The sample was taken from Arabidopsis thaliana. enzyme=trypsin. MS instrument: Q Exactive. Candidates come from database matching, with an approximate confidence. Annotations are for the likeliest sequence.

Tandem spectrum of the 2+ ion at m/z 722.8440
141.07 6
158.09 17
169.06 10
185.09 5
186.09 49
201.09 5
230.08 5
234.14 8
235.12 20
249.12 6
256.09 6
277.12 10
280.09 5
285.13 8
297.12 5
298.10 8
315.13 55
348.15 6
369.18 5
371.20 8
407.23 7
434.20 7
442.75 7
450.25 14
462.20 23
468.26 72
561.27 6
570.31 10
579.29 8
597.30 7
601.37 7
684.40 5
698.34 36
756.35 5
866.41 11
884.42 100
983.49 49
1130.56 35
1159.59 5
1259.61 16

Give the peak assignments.
y2 at 234.14, y3 at 371.20, y4 at 468.26, y5 at 597.30, y6 at 698.34, y7 at 884.42, y8 at 983.49, y9 at 1130.56, y10 at 1259.61, b2 at 186.09, b3 at 315.13, b4 at 462.20, b5 at 561.27, y4-18 at 450.25, y5-18 at 579.29, y7-18 at 866.41, y7-17^2 at 434.20, b2-17 at 169.06, b3-18 at 297.12, b3-17 at 298.10, a2 at 158.09, int(AE) at 201.09, int(PH) at 235.12, int(EF-28) at 249.12, int(EF) at 277.12, int(AEF) at 348.15

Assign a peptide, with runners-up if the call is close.
- NAEFVWTEPHSK, 99%

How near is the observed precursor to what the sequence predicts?
The mass error is -3.3 ppm, as the calculated m/z is 722.8464.